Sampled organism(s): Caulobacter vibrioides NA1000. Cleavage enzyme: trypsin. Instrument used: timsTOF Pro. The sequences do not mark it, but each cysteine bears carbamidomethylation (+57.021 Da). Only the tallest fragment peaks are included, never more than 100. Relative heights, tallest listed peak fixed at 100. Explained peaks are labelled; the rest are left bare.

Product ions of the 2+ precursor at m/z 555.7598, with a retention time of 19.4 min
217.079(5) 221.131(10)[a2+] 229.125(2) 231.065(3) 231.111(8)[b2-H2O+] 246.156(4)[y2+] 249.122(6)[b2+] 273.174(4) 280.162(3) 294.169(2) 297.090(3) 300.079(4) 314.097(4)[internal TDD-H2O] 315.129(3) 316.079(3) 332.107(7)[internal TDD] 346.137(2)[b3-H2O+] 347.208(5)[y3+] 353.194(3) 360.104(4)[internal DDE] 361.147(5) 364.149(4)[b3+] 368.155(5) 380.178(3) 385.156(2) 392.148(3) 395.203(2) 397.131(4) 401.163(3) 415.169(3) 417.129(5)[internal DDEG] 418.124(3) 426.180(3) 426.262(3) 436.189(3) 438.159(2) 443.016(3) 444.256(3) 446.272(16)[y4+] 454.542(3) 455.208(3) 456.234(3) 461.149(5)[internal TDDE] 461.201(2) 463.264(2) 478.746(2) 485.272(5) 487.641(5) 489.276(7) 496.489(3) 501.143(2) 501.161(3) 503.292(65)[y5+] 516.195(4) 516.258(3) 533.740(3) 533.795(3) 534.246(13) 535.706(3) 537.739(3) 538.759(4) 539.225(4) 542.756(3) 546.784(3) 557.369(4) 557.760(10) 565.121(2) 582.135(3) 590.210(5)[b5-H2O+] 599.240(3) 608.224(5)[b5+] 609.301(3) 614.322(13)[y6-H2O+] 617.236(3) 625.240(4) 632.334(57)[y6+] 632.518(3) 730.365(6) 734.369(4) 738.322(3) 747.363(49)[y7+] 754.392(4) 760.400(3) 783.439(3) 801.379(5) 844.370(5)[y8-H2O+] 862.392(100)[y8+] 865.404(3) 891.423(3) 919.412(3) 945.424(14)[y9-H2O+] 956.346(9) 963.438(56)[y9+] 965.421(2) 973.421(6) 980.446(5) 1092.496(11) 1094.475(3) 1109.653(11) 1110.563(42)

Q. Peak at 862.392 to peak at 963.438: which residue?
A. The match is threonine (T): gap 101.046, residue mass 101.048.

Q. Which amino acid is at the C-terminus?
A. Arginine, written R.

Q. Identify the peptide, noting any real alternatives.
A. FTDDEGVTAR (prob. 0.99)

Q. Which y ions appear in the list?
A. y2, y3, y4, y5, y6, y7, y8 and y9.